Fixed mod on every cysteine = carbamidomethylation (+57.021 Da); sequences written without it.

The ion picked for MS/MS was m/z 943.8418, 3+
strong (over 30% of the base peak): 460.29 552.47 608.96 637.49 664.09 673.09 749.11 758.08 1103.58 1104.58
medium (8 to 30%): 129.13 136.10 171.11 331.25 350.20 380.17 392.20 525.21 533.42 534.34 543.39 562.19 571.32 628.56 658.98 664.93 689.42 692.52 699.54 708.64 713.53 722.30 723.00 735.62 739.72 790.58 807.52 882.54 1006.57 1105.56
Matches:
#1 QKIDGGPSVLYDAVAVLPSETGVAMLAK	secure, 99%
PTMs: none
Explained intensity: 71%
Bond coverage: 14 of 27
Source protein: Catalase (N4G62_00010, A0ABU5LKE7)
Position in protein: 620-647
Stretches of unproven order: Q1-S8, L10-D12, G22-V23, A24-M25, L26-K28
Peak identities: 129.13: b2²⁺ or y1-H2O | 136.10: immonium Y | 331.25: y3 | 392.20: b8²⁺ | 460.29: y9²⁺ | 533.42: y5 | 552.47: y11²⁺ | 608.96: y12²⁺ | 637.49: b12²⁺ | 673.09: b13²⁺ | 689.42: y7 | 713.53: b14-H2O²⁺ | 722.30: b14²⁺ | 749.11: b15-H2O²⁺ | 758.08: b15²⁺ | 790.58: y8 | 807.52: b16²⁺ | 882.54: b9 | 1006.57: y10 | 1103.58: y11 | 1104.58: y11 iso1

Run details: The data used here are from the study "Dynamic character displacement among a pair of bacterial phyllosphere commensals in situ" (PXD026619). Species listed for the study: Rhizobium sp. Leaf68 and Sphingomonas sp. Leaf257. The peptides come from proteins digested with trypsin. MS/MS on Orbitrap Fusion, fragmentation by HCD. Fragment masses are of low resolution, good to about 0.5 m/z.